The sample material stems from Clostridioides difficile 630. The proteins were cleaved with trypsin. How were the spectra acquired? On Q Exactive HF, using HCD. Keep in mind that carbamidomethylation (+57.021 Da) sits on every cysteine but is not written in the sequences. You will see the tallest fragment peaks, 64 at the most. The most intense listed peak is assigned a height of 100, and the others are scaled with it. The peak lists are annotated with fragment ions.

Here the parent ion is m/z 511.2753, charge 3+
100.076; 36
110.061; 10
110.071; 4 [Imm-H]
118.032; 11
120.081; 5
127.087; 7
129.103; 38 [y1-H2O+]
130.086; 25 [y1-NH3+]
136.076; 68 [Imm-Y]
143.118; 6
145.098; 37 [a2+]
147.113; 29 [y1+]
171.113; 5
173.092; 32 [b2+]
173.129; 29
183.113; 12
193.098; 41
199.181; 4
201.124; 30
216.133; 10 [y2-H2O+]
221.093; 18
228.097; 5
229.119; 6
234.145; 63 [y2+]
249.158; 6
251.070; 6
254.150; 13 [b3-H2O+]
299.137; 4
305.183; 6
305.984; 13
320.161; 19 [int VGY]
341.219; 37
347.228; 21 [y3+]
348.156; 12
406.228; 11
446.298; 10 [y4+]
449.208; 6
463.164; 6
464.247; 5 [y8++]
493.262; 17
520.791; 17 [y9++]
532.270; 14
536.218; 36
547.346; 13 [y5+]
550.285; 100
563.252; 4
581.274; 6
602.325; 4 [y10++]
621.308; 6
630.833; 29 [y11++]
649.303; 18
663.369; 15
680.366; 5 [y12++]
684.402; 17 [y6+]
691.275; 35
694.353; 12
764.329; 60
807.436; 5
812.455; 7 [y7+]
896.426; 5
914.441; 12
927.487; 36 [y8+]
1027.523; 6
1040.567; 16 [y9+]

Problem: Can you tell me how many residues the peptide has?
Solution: It has 14 residues.

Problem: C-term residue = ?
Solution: Lysine, K.

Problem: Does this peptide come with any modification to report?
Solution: No, none.

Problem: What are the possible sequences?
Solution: ATVGYLDQHTVLSK
Posterior probability: 99%
Could also be: none

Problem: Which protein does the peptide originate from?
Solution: ABC-type transport system, ATP-binding protein (CD630_07850, Q189Y0), residues 64 to 77.

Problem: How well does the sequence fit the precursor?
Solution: The computed m/z is 511.2753; the error is therefore -0.1 ppm.

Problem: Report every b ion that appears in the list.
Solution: b2.

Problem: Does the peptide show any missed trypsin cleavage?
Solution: None present.